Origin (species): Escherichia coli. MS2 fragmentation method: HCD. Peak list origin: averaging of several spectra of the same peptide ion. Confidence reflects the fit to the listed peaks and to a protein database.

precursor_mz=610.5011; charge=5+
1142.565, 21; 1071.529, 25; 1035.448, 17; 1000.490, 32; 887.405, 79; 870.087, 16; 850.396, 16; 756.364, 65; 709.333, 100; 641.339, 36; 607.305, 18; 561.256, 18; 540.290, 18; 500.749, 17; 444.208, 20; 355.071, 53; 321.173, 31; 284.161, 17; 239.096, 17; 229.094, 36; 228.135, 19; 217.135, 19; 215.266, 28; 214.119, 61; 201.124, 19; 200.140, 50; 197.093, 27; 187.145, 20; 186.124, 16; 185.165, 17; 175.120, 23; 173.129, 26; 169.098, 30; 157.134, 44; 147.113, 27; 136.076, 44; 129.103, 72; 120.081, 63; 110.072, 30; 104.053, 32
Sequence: VNNLSEQYKEMKEELAAALMDTHQQK
Probability correct: 90%
Modified residues: none
Monoisotopic mass: 3047.4692 Da
Share of listed intensity explained: 63%
Backbone bonds with an ion: 11 of 25
Residues the ladder does not order: V1-N2, N3-L4, S5-L15, H23-Q25
Explained peaks: 887.405 (y7), 129.103 (y1-H2O), 756.364 (y6), 214.119 (b2), 200.140 (internal NL-CO), 136.076 (imm. Y), 229.094 (internal NN), 641.339 (y5), 104.053 (imm. M), 1000.490 (y8), 321.173 (y5²⁺), 110.072 (imm. H), 197.093 (b2-NH3), 147.113 (y1), 173.129 (internal LS-CO), 1071.529 (y9), 1142.565 (y10), 444.208 (y7²⁺), 228.135 (internal NL), 201.124 (internal LS), 540.290 (y4), 607.305 (y11²⁺), 500.749 (y8²⁺), 186.124 (a2), 870.087 (y22³⁺)